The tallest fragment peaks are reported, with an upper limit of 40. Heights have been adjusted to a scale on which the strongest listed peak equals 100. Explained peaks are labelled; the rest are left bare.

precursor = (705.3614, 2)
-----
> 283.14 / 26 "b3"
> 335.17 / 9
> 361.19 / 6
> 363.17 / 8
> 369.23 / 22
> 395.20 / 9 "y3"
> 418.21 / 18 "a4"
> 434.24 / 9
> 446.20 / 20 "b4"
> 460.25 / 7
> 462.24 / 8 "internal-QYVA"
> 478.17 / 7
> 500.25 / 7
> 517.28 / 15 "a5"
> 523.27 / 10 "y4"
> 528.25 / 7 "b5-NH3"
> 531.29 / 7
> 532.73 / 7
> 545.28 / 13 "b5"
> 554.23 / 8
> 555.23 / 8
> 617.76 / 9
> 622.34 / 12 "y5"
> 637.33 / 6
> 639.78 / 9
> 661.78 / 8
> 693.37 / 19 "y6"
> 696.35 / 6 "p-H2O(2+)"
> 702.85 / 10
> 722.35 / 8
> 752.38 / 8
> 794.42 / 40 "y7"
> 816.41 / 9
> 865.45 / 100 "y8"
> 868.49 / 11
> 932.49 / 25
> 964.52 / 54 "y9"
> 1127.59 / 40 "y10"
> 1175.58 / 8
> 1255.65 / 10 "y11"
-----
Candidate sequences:
- GPQYVATAVQGYR: 99%
Monoisotopic mass: 1408.7099 Da; Error: -1.2 ppm; Explained intensity: 65%; Cleavages seen: 9 of 12; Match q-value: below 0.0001; Order not shown by the fragments: G1-P2, G11-R13

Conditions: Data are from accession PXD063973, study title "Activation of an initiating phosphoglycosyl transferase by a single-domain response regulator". The biological material was derived from Myxococcus xanthus DK 1622. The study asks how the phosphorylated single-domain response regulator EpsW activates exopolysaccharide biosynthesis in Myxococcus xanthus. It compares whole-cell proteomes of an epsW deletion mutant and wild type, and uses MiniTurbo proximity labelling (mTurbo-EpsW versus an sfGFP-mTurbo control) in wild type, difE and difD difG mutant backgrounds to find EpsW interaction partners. Sample conditions: strain: DK1622 background; material: cells. The proteins had been digested by trypsin. Spectra were acquired by HCD fragmentation; the instrument was Orbitrap Exploris 480.